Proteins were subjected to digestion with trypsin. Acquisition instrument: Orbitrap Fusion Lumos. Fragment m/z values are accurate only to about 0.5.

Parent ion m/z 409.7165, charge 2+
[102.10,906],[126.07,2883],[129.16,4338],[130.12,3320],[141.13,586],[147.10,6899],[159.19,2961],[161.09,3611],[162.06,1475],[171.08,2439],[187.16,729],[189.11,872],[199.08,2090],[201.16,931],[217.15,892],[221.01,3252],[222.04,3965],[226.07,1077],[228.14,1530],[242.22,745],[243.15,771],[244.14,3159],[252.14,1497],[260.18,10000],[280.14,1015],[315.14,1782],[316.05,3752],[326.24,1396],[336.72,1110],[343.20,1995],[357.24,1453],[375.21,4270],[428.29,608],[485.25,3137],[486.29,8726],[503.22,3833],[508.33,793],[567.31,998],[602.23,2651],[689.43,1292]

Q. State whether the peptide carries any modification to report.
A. No modification to report.

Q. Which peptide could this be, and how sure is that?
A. ESVQDLK, high, 99%

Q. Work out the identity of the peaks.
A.
ion	m/z
y1	147.10
y2	260.18
y3	375.21
y4	503.22
y4++	252.14
y5	602.23
y6	689.43
b2	217.15
b3	316.05
y1-H2O	129.16
y2-H2O	242.22
y3-H2O	357.24
b2-H2O	199.08
a1	102.10
a2	189.11

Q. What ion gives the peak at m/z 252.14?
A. The ion y4++ gives the peak at m/z 252.14; it corresponds to the last 4 residues (QDLK), charge 2+.

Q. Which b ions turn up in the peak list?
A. b2 and b3.